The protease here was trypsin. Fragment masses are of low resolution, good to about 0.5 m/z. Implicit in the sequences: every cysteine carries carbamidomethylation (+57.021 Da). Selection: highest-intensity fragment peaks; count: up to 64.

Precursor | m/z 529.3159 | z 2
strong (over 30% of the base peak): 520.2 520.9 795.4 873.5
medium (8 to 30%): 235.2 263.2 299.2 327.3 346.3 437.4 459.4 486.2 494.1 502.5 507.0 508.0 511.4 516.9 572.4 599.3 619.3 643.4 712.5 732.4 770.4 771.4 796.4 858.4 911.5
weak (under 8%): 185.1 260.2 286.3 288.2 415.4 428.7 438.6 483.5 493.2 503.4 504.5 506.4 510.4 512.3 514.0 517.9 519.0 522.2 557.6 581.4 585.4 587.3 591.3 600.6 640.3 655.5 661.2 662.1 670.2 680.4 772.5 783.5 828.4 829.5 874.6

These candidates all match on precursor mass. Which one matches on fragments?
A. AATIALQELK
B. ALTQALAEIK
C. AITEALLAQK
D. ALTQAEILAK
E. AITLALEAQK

Answer C: AITEALLAQK.

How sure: confident, 99%
Matched peaks: 346.3 [y3 +AQK] | 459.4 [y4 +L] | 572.4 [y5 +L] | 643.4 [y6 +A] | 873.5 [y8 +TE] | 437.4 [y8²⁺] | 494.1 [y9²⁺ +I] | 185.1 [b2 +AI] | 286.3 [b3 +T] | 486.2 [b5 +EA] | 599.3 [b6 +L] | 712.5 [b7 +L] | 783.5 [b8 +A] | 911.5 [b9 +Q] | 581.4 [b6-H2O] | 520.2 [precursor-H2O²⁺] | 874.6 [y8 isotope]